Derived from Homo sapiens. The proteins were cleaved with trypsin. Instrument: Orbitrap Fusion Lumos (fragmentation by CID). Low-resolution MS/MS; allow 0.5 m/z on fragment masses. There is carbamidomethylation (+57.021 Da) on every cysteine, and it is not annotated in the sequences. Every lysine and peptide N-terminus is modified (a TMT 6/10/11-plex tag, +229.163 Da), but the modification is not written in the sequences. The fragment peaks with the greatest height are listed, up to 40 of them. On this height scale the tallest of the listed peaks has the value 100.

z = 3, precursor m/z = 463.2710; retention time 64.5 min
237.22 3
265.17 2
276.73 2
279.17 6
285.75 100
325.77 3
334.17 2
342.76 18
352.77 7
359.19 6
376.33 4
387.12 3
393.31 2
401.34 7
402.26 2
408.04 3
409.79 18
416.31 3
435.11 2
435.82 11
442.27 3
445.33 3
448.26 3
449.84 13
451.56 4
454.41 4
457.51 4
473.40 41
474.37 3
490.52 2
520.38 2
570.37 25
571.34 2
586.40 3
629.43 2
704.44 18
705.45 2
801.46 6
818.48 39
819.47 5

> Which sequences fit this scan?
1. ETPFNPPK	0.99

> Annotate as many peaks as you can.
{"y1": 376.33, "y2": 473.40, "y2(2+)": 237.22, "y3": 570.37, "y3(2+)": 285.75, "y4(2+)": 342.76, "y5(2+)": 416.31, "b1": 359.19, "b4": 704.44, "b4(2+)": 352.77, "b5": 818.48, "b5(2+)": 409.79, "b2-18": 442.27, "b5-17": 801.46, "y2 isotope": 474.37, "y3 isotope": 571.34, "b4 isotope": 705.45, "b5 isotope": 819.47}

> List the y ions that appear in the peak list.
y1, y2, y3, y4 and y5.